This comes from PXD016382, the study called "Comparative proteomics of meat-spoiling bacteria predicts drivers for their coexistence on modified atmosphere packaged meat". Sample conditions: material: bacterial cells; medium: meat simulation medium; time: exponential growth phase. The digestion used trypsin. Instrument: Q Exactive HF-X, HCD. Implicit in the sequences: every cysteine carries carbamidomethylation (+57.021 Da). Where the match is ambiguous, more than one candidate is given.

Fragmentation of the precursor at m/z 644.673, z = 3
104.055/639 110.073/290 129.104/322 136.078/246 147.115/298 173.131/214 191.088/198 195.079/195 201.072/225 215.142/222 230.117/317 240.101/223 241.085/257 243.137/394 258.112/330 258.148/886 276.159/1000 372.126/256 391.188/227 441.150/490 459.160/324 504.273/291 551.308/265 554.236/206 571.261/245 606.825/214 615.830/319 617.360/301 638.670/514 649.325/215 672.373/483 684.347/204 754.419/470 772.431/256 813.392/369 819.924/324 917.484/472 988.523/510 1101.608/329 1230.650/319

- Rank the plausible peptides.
  QEMSLIELAYHILDEK - near certain

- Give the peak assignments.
  104.055 M immonium, 110.073 H immonium, 129.104 y1-H2O, 136.078 Y immonium, 147.115 y1, 215.142 IE-CO internal, 230.117 a2, 240.101 b2-H2O, 241.085 b2-NH3, 243.137 IE internal, 258.112 b2, 258.148 y2-H2O, 276.159 y2, 372.126 b3-NH3, 391.188 y3, 459.160 b4-NH3, 504.273 y4, 551.308 y9++, 571.261 b5-H2O, 606.825 y10-H2O++, 615.830 y10++, 617.360 y5, 638.670 precursor-H2O+++, 649.325 b11-H2O++, 672.373 y11++, 684.347 b6-H2O, 754.419 y6, 772.431 y13++, 813.392 b7-H2O, 819.924 b14-H2O++, 917.484 y7, 988.523 y8, 1101.608 y9, 1230.650 y10

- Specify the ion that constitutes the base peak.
  That peak, m/z 276.159, is y2: the last 2 residues (EK), charge 1+.